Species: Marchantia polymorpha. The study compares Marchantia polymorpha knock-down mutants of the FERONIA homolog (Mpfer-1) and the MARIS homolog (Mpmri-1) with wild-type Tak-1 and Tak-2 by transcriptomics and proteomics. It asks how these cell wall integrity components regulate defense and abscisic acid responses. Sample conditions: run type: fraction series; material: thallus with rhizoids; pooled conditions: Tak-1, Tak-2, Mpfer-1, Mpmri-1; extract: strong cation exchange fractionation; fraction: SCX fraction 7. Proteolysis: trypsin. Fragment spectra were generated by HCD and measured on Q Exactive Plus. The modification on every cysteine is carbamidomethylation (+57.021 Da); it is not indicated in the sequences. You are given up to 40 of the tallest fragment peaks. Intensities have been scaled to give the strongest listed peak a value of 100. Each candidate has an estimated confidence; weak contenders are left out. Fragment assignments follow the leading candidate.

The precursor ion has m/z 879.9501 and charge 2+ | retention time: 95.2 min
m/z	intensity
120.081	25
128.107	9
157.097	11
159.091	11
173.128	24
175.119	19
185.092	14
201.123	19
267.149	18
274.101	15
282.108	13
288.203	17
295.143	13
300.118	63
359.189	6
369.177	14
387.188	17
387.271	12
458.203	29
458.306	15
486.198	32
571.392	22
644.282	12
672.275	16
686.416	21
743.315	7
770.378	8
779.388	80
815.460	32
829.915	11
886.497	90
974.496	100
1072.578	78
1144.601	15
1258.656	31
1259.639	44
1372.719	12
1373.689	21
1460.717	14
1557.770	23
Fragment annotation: [(175.12, "y1"), (288.20, "y2"), (974.50, "y8"), (1144.60, "y10"), (1259.64, "y11"), (1372.72, "y12"), (274.10, "b3"), (387.19, "b4"), (369.18, "b4-H2O"), (359.19, "a4")]
Sequence: GDTLIDGIPETLDMLR
Certainty: very likely
Theoretical neutral mass: 1757.8870 Da; Mass error: -0.7 ppm; Bond coverage: 7 of 15; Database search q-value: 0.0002; Precursor neutral mass: 1757.886 Da
Probable co-eluting peptide: VTPSDWWAEDLAVLR/2 at m/z 879.45, with b2 201.12, y3 387.27, y4 458.31, y5 571.39, y6 686.42, y7 815.46, y8 886.50, y9 1072.58, y10 1258.66, y11 1373.69, y12 1460.72, y13 1557.77